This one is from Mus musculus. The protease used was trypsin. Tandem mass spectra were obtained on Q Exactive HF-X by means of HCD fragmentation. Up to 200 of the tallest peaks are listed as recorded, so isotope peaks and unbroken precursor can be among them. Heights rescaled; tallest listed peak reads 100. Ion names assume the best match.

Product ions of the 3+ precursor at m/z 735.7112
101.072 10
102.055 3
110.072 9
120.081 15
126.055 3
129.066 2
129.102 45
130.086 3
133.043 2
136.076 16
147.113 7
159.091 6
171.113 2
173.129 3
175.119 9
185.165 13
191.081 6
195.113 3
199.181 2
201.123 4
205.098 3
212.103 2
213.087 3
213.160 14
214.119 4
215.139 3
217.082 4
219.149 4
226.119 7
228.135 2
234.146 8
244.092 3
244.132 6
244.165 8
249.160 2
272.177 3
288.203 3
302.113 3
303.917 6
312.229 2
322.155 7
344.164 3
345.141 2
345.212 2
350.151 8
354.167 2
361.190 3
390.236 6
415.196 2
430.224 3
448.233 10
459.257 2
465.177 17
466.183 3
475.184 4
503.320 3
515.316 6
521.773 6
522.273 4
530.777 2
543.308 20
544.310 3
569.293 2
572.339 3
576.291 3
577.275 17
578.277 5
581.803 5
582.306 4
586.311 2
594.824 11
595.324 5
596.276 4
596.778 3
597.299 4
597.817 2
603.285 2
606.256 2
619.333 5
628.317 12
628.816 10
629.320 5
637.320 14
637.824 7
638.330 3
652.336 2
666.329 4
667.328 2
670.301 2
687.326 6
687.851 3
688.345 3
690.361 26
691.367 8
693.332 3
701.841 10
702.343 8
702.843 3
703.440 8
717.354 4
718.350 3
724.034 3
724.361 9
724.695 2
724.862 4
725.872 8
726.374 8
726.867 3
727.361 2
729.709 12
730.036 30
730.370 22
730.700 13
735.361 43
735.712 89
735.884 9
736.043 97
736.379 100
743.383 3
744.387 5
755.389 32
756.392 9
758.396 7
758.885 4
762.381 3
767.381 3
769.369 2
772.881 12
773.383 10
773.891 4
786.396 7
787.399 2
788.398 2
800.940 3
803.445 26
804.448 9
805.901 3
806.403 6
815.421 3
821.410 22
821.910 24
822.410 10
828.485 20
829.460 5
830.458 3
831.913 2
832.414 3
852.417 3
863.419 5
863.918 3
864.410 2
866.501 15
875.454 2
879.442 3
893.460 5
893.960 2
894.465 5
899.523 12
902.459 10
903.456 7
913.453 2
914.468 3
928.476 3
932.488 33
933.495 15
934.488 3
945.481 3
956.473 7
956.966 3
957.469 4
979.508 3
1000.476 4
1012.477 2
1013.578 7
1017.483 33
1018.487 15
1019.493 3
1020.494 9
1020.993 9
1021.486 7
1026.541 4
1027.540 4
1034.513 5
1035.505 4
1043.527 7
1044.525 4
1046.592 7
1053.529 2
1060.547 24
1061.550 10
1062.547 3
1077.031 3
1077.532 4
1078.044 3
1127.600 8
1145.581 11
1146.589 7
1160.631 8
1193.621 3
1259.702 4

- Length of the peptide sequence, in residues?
  17 amino acid residues.

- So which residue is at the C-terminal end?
  Arginine, i.e. R.

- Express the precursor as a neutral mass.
  The calculation (m/z − 1.00728) × 3 returns 2204.112 Da.

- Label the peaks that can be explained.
  175.119,y1 +R
288.203,y2 +I
448.233,y3 +C(cam)
577.275,y4 +E
690.361,y5 +L
803.445,y6 +L
932.488,y7 +E
1060.547,y8 +Q
530.777,y8++
594.824,y9++ +K
652.336,y10++ +D
725.872,y11++ +F
831.913,y13++ +PD
430.224,b3 +RLC(cam)
543.308,b4 +L
755.389,b6 +PD
902.459,b7 +F
1017.483,b8 +D
1145.581,b9 +K
637.320,b10++ +Q
701.841,b11++ +E
879.442,b14++ +LLE
914.468,y7-H2O
1043.527,y8-NH3
521.773,y8-H2O++
586.311,y9-NH3++
717.354,y11-NH3++
628.317,b10-H2O++
693.332,b11-NH3++
515.316,a4
729.709,precursor-H2O+++
730.036,precursor-NH3+++
735.712,precursor+++
213.087,int. PD
475.184,int. PDFD
101.072,Imm-Q
102.055,Imm-E
120.081,Imm-F
133.043,Imm-C(cam)
522.273,y8-H2O++ 13C
544.310,b4 13C
578.277,y4 13C
595.324,y9++ 13C
628.816,b10-H2O++ 13C
629.320,b10-H2O++ 13C2
637.824,b10++ 13C
638.330,b10++ 13C2
691.367,y5 13C
702.343,b11++ 13C
702.843,b11++ 13C2
726.374,y11++ 13C
730.370,precursor-NH3+++ 13C
730.700,precursor-NH3+++ 13C2
736.043,precursor+++ 13C
736.379,precursor+++ 13C2
756.392,b6 13C
804.448,y6 13C
832.414,y13++ 13C
903.456,b7 13C
933.495,y7 13C
1018.487,b8 13C
1019.493,b8 13C2
1044.525,y8-NH3 13C
1061.550,y8 13C
1062.547,y8 13C2
1146.589,b9 13C

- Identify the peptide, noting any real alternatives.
  RLC(cam)LPDFDKQELLEC(cam)IR
Conf.: confident
Likely also present: VIVNFAPTIQEIK, charge 2, m/z 736.43; its peaks: y1 147.113, b2 213.160, b3 312.229, y7 828.485, y8 899.523, y9 1046.592, y10 1160.631, y11 1259.702